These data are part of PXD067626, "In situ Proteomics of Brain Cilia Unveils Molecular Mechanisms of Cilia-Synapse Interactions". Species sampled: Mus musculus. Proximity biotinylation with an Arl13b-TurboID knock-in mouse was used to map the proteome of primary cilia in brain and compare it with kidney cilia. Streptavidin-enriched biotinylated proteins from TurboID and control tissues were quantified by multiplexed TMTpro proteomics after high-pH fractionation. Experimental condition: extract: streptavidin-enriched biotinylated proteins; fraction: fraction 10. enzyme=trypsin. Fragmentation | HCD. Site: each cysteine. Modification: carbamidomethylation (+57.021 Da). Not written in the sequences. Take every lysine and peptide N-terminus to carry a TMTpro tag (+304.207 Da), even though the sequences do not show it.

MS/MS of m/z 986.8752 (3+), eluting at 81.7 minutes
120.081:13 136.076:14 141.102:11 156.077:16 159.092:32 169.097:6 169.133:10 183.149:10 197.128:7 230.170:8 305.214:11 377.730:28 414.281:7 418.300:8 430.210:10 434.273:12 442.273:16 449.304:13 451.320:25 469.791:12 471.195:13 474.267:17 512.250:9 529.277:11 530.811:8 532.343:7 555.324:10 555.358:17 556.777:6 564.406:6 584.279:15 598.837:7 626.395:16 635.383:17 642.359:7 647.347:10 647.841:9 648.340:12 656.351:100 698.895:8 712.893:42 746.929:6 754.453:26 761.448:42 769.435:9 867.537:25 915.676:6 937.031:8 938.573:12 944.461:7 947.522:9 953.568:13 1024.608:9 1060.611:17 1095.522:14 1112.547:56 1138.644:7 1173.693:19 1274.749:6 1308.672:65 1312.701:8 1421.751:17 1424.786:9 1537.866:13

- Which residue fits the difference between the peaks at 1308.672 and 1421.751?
  It works out to 113.079, which fits leucine or isoleucine (L/I) (residue mass 113.084).

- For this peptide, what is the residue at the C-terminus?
  H, that is, histidine.

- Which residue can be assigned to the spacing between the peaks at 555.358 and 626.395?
  Gap of 71.037 observed, consistent with residue mass 71.037 for alanine (A).

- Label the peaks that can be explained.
  * 156.077 = y1 +H
* 471.195 = y5
* 584.279 = y6 +I
* 944.461 = y9 +FNV
* 1112.547 = y11 +PA
* 556.777 = y11++
* 1308.672 = y13 +PV
* 1421.751 = y14 +L
* 442.273 = b1 +H
* 555.358 = b2 +I
* 626.395 = b3 +A
* 754.453 = b4 +Q
* 377.730 = b4++
* 867.537 = b5 +L
* 434.273 = b5++
* 938.573 = b6 +A
* 469.791 = b6++
* 555.324 = b8++ +GN
* 598.837 = b9++ +S
* 656.351 = b10++ +D
* 1424.786 = b11 +L
* 712.893 = b11++
* 1537.866 = b12 +I
* 769.435 = b12++
* 1138.644 = b19++
* 1095.522 = y11-NH3
* 647.347 = b10-H2O++
* 647.841 = b10-NH3++
* 414.281 = a1
* 141.102 = int PA-CO
* 169.097 = int PA
* 169.133 = int PV-CO
* 197.128 = int PV
* 430.210 = int PAFN
* 474.267 = int FNVI
* 529.277 = int PAFNV
* 642.359 = int PAFNVI
* 120.081 = imm. F
* 305.214 = intact tag
* 648.340 = b10-NH3++ iso1

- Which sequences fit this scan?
  HIAQLAGNSDLILPVPAFNVINGGSH
Reliability: 0.99

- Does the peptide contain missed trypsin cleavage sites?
  No missed sites.

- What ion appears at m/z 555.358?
  The signal at m/z 555.358 is annotated b2: the first 2 residues (HI), charge 1+.

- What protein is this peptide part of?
  Gamma-enolase (Eno2, P17183), residues 133 to 158.

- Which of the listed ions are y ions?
  y1, y5, y6, y9, y11, y13 and y14.